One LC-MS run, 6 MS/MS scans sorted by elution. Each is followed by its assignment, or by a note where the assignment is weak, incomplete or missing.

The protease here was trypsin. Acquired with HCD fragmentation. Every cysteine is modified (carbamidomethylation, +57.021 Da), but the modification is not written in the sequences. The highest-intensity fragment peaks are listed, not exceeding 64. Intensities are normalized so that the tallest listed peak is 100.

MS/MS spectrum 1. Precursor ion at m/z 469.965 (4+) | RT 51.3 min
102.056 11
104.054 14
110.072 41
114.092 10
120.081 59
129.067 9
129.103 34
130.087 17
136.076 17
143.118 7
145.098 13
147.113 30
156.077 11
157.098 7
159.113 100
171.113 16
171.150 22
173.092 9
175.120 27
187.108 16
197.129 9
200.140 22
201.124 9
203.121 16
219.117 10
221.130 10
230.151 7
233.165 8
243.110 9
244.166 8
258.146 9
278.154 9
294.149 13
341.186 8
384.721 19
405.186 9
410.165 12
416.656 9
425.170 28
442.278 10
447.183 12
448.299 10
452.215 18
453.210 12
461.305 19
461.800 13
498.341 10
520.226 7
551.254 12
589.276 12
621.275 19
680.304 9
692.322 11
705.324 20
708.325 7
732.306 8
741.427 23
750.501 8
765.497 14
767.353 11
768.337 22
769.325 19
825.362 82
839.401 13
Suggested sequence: SVNLHGDHTFSMEQM[Oxidation]K (more likely than not, 80%) or SVNLHGDHTFSM[Oxidation]EQMK (less likely, 5%) or another sequence or form (less likely, 15%)
Localization is not certain.
Interpreted peaks (first sequence): 159.11 a2; 120.08 immonium F; 110.07 immonium H; 129.10 y1-H2O; 147.11 y1; 705.32 y6-CH4SO; 769.33 y6; 130.09 y1-NH3; 187.11 b2; 104.05 immonium M; 294.15 y2; 589.28 b11-H2O++; 551.25 y4; 102.06 immonium E; 405.19 y3-NH3; 732.31 y12++; 230.15 y2-CH4SO

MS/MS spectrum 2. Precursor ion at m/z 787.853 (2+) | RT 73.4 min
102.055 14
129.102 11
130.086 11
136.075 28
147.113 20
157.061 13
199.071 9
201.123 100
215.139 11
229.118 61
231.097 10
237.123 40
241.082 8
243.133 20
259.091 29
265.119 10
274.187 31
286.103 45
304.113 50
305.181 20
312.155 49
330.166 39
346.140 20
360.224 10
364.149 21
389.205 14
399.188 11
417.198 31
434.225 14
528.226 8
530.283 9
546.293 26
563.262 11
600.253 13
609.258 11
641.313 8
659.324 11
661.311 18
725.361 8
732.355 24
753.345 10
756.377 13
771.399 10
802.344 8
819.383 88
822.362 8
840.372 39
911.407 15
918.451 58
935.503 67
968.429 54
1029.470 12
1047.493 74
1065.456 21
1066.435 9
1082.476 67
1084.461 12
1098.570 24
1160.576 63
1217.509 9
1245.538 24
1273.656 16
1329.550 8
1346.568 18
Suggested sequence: DITYNGASW[Trp->Kynurenin]EEGTK (highly likely, 90%)
Modifications: oxidation to kynurenine on W9
Theoretical neutral mass: 1573.6896 Da
Intensity explained: 40%
Bonds covered: 11 of 13
Interpreted peaks: 201.12 a2; 1082.48 y10; 229.12 b2; 968.43 y9; 312.16 b3-H2O; 330.17 b3; 840.37 y7; 417.20 y4-NH3; 136.08 immonium Y; 1245.54 y11; 1065.46 y10-NH3; 147.11 y1; 305.18 y3; 911.41 y8; 102.06 immonium E; 434.23 y4; 563.26 y5; 129.10 y1-H2O; 130.09 y1-NH3; 753.35 y6; 822.36 b8; 1329.55 y12-NH3

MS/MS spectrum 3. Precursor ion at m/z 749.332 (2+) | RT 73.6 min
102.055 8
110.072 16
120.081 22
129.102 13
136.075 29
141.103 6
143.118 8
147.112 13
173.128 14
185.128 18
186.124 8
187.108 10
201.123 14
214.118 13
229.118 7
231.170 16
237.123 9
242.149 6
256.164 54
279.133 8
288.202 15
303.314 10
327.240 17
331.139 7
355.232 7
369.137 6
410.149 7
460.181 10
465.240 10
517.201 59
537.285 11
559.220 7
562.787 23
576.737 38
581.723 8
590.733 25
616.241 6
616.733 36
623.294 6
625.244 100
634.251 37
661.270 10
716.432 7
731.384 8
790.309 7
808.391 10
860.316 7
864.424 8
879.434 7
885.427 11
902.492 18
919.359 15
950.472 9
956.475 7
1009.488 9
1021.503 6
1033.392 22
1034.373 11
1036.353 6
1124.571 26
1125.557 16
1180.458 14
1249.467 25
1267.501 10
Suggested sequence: DVHDGHEENFSIV (almost certain, 99%)
Modifications: none
Theoretical neutral mass: 1496.6532 Da
Intensity explained: 44%
Bonds covered: 6 of 12
Interpreted peaks: 625.24 b11-H2O++; 517.20 b9++; 634.25 b11++; 1249.47 b11-H2O; 590.73 b10++; 120.08 immonium F; 1033.39 b9; 110.07 immonium H; 231.17 y2; 919.36 b8; 1180.46 b10; 201.12 int(SI); 173.13 int(SI-CO); 187.11 a2; 460.18 b8++; 1267.50 b11; 661.27 b6; 102.06 immonium E; 581.72 b10-H2O++; 790.31 b7; 331.14 b6++

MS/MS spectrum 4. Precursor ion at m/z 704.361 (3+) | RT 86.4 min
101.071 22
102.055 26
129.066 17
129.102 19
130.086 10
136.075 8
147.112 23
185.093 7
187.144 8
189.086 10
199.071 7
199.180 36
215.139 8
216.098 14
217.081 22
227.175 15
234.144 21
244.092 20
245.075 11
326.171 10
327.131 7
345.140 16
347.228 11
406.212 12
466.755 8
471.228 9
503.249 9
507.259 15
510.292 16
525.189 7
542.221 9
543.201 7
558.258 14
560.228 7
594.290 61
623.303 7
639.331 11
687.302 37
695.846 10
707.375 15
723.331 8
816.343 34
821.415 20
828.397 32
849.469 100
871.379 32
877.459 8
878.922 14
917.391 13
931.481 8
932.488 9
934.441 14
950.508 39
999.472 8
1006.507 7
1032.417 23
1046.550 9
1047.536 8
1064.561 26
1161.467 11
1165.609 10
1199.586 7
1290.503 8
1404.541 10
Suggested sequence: LLQTPIDMSLKPND[Dehydrated]AESEK (less likely, 15%) or LLQTPIDMSLKPNDAES[Dehydrated]EK (less likely, 10%) or LLQTPIDMSLKPNDAESE[Dehydrated]K (less likely, 5%) or LLQTPIDMSLKPNDAE[Dehydrated]SEK (less likely, 5%) or another sequence or form (more likely than not, 65%)
Localization is not certain.
Interpreted peaks (first sequence): 199.18 a2; 828.40 y15++; 871.38 y8; 102.06 immonium E; 147.11 y1; 101.07 immonium Q; 129.10 y1-H2O; 227.18 b2; 878.92 y16++; 934.44 y17-NH3++; 130.09 y1-NH3; 723.33 y13++; 999.47 y9; 1199.59 y11

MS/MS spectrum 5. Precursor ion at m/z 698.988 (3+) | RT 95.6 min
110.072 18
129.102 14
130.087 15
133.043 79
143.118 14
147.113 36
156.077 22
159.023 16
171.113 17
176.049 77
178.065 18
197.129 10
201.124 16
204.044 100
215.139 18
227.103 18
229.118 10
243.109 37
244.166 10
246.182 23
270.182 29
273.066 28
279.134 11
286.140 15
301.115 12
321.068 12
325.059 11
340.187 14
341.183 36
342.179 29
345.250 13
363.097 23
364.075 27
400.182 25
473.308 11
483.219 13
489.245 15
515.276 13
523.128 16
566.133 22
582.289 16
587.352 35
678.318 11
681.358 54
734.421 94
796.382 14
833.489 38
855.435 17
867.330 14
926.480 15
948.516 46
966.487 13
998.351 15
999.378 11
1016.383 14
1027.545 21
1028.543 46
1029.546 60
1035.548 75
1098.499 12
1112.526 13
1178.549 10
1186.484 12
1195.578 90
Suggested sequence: EIEEHCSMLGLDPEIVSH (highly likely, 90%)
Modifications: only the fixed ones
Theoretical neutral mass: 2093.9398 Da
Intensity explained: 21%
Bonds covered: 8 of 17
Interpreted peaks: 133.04 immonium C(cam); 681.36 y6; 243.11 y2; 341.18 y6++; 342.18 y3; 156.08 y1; 110.07 immonium H; 215.14 a2; 867.33 b7-H2O; 796.38 y7; 1016.38 b8; 966.49 y9; 1186.48 b10

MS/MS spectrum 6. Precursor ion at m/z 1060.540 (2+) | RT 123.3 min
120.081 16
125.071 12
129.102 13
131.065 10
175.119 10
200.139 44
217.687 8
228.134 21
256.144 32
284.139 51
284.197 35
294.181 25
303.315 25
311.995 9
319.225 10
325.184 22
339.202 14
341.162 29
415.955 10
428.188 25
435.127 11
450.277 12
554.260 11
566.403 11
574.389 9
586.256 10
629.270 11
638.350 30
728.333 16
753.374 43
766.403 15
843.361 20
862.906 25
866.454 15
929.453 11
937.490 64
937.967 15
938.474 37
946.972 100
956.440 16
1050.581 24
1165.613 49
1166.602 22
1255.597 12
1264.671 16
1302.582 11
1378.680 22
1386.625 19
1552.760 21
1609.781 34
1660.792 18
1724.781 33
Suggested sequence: NLPWGSSNVDIAIDSTGVFK (almost certain, 99%)
Modifications: none
Theoretical neutral mass: 2119.0586 Da
Intensity explained: 61%
Bonds covered: 13 of 19
Interpreted peaks: 946.97 y18++; 937.49 y9; 284.14 int(PW); 1165.61 y11; 200.14 a2; 753.37 y7; 938.47 y18-NH3++; 1609.78 y16; 256.14 int(PW-CO); 638.35 y6; 341.16 int(PWG); 294.18 y2; 1050.58 y10; 325.18 b3; 1552.76 y15; 228.13 b2; 1264.67 y12; 120.08 immonium F; 866.45 y8; 937.97 y18-H2O++; 129.10 y1-H2O; 450.28 y4; 629.27 int(PWGSSN)